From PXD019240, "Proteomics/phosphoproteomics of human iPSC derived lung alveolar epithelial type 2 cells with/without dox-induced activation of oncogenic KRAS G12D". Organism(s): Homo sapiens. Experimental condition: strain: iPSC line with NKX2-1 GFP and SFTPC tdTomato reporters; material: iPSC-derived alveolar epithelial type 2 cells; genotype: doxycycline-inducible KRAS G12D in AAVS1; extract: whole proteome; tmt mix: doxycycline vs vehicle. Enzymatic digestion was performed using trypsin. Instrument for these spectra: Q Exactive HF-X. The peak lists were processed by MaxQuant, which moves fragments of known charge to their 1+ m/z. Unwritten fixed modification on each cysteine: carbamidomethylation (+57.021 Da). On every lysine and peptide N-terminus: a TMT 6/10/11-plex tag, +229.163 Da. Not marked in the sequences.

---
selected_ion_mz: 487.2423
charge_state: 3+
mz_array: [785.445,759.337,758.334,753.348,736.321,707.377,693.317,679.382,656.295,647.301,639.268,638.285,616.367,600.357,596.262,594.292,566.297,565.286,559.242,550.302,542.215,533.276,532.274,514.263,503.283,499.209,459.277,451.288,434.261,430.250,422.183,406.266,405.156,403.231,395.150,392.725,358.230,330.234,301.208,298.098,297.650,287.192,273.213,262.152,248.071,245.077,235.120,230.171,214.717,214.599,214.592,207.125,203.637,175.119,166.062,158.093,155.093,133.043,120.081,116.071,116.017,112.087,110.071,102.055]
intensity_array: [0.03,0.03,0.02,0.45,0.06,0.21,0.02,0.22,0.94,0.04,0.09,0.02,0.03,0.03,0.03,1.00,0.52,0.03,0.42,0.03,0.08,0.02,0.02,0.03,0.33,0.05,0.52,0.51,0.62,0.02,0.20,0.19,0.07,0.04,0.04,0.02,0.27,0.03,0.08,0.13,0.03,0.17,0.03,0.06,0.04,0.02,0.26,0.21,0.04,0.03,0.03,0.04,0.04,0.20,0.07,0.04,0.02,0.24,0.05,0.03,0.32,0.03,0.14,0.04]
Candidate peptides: {"GFCLPPHCSR": "99%"}
Theoretical neutral mass: 1458.7063 Da
Precursor error: -0.9 ppm
Matched intensity: 70%
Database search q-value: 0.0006
Species: Homo sapiens
Matched peaks:
immonium H 110.071
immonium R-NH3 112.087
immonium F 120.081
immonium C(cam) 133.043
y(1)-NH3+ 158.093
y(1)+ 175.119
int. PH-CO 207.125
cleaved tag 230.171
int. PH 235.120
int. CS 248.071
y(2)+ 262.152
b(1)+ 287.192
int. HC 298.098
int. PHC 395.150
y(3)-NH3+ 405.156
a(2)+ 406.266
y(3)+ 422.183
b(2)+ 434.261
y(4)-NH3+ 542.215
y(4)+ 559.242
a(3)+ 566.297
b(3)+ 594.292
y(5)-H2O+ 638.285
y(5)-NH3+ 639.268
y(5)+ 656.295
a(4)+ 679.382
b(4)+ 707.377
y(6)-NH3+ 736.321
y(6)+ 753.348